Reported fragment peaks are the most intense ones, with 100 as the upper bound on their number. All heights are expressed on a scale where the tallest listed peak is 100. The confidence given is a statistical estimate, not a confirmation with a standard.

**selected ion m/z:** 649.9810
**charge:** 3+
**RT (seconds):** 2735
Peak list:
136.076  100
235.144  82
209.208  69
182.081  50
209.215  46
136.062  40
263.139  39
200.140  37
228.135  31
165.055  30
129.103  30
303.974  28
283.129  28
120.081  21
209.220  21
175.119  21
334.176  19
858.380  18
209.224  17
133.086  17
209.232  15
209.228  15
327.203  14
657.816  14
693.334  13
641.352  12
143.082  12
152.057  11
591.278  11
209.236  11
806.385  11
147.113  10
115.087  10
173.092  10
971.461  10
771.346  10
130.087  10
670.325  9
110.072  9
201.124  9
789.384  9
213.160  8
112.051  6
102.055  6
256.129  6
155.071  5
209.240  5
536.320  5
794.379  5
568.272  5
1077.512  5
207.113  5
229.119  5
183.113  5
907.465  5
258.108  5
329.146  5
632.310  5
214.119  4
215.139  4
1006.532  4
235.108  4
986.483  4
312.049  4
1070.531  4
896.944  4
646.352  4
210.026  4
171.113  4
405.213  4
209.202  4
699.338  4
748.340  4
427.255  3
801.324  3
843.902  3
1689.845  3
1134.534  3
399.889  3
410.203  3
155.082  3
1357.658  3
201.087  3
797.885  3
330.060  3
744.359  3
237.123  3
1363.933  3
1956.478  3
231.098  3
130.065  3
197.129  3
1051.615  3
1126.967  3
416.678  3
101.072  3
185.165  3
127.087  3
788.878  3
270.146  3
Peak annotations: 110.07 -> Imm-H, 136.08 -> Imm-Y, 182.08 -> y1, 214.12 -> internal-AAA, 235.14 -> a2, 256.13 -> internal-GPT, 258.11 -> internal-AAD, 263.14 -> b2, 270.15 -> internal-PTA, 283.13 -> y2, 329.15 -> internal-AAAD, 334.18 -> b3, 405.21 -> b4, 591.28 -> b6, 670.33 -> b12^2, 788.88 -> b15-18^2, 797.89 -> b15^2, 1357.66 -> y12
Match: VYAAADPYHHTIGPTATY (prob. 0.90)
Monoisotopic mass: 1946.9163 Da
Share of listed intensity explained: 31%
Bond coverage: 8 of 17
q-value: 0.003
Order taken from the database: V1-Y2, A5-D6, P7-I12, G13-T15

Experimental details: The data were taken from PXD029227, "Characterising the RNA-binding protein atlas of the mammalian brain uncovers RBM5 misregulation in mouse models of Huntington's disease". The specimen is from Mus musculus. The sample: material: brain hemisphere dissociated cells; genotype: wild type (R6/2 littermate); treatment: UV cross-linked (254 nm); extract: oligo(dT) pull-down of RNA-bound peptides; method: Q Exactive HF, C18 nanoLC, DDA. Digestion of the proteins employed trypsin. Acquired with HCD fragmentation.